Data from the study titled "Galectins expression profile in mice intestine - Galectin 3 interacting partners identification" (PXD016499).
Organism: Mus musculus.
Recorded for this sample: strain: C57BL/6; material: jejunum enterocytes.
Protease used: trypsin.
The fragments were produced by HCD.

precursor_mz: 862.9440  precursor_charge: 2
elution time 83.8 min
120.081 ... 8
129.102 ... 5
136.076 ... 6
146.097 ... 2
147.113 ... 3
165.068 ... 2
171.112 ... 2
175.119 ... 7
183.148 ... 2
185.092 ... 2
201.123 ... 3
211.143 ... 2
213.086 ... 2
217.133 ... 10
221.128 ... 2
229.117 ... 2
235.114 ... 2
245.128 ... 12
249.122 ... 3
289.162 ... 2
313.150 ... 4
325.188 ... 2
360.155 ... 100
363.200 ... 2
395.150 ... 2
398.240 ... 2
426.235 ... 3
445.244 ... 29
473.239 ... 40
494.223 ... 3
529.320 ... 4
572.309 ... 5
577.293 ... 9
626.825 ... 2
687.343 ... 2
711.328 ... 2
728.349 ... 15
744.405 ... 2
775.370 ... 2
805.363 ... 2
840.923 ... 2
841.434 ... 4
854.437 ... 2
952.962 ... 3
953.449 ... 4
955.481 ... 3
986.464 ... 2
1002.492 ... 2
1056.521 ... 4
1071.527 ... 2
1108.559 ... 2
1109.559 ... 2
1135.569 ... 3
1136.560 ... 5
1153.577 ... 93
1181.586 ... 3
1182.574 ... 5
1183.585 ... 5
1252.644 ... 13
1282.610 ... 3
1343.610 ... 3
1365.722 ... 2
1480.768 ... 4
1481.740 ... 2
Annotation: 175.119 y1 | 363.200 y3 | 728.349 y6 | 841.434 y7 | 955.481 y8 | 1056.521 y9 | 1153.577 y10 | 577.293 y10++ | 1252.644 y11 | 626.825 y11++ | 1365.722 y12 | 1480.768 y13 | 245.128 b2 | 360.155 b3 | 473.239 b4 | 572.309 b5 | 711.328 y6-NH3 | 1135.569 y10-H2O | 1136.560 y10-NH3 | 146.097 a1 | 217.133 a2 | 445.244 a4 | 183.148 internal LP-CO | 201.123 internal DI-CO | 211.143 internal LP | 229.117 internal DI | 313.150 internal PTN | 325.188 internal NLP | 426.235 internal PTNL | 120.081 immonium F
Best hit: [Delta:H(2)C(2)]-FADIVPTNLPHMTSR [85%]
Intensity explained: 81%
Backbone bonds with an ion: 10 of 14
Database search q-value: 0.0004
Taxon: Mus musculus
Order not fixed by the main ion series: F1-A2, P10-M12, T13-S14